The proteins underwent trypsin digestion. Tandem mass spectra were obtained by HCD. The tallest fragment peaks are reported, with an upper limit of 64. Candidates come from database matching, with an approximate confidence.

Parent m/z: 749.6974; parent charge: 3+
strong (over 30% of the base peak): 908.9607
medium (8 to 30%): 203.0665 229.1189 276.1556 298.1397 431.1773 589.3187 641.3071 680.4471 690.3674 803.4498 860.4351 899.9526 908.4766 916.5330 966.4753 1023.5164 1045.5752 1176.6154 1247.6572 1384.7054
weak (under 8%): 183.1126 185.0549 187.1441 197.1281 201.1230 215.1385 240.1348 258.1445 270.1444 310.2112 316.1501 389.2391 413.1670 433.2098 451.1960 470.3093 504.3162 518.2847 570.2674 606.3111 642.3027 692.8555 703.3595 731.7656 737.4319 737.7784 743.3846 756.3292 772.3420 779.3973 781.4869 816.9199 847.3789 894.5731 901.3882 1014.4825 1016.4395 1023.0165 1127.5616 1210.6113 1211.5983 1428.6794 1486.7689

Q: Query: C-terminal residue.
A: Lysine, written K.

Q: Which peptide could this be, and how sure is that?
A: DSLDPSFTHAMQ[Deamidated]LLTAEIEK (firm, 99%)

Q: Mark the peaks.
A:
908.96  y16++
298.14  b3-H2O
966.48  y17++
203.07  b2
690.37  y6
1176.62  y10
431.18  b4
1247.66  y11
803.45  y7
860.44  y15++
641.31  int(PSFTHA)
1384.71  y12
1023.52  y18++ M+1
229.12  int(LD)
589.32  y5
276.16  y2
1045.58  y9
916.53  y8
899.95  y16-H2O++
1023.02  y18++
316.15  b3
201.12  int(SL)
389.24  y3
743.38  y13++
816.92  y14++
570.27  int(PSFTH)
187.14  int(LT-CO)
413.17  b4-H2O
692.86  y12++
433.21  int(PSFT)
258.14  y2-H2O
215.14  int(LT)
185.05  b2-H2O
183.11  int(SL-H2O)
518.28  y4
197.13  int(LT-H2O)

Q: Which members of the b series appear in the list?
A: b2, b3 and b4.

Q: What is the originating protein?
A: KH domain-containing, RNA-binding, signal transduction-associated protein 1 (KHDRBS1, Q07666), residues 112 to 131.

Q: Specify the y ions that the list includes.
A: y2, y3, y4, y5, y6, y7, y8, y9, y10, y11, y12, y13, y14, y15, y16, y17 and y18.

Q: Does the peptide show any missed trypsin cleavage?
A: None were missed.